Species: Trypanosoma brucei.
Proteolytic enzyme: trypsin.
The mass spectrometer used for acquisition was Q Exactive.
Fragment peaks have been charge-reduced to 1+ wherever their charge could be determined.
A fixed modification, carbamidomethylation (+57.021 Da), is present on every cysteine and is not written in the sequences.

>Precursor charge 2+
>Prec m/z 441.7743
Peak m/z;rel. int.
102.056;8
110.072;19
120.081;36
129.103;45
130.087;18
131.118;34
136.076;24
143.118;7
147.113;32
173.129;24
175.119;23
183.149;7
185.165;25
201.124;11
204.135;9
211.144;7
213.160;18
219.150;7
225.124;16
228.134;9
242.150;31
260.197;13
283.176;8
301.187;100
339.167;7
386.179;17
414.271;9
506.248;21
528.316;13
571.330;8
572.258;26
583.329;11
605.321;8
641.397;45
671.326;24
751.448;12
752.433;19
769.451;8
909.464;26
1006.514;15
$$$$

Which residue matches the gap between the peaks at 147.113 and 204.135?
Taking the difference yields 57.022, in agreement with glycine (G), residue mass 57.021.

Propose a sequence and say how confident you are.
LQLNLPGK (near certain)

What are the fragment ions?
m/z 129.10: y1-H2O
m/z 130.09: y1-NH3
m/z 147.11: y1
m/z 204.14: y2
m/z 225.12: b2-NH3
m/z 242.15: b2
m/z 283.18: y3-H2O
m/z 301.19: y3
m/z 414.27: y4
m/z 528.32: y5
m/z 641.40: y6
m/z 752.43: y7-NH3
m/z 769.45: y7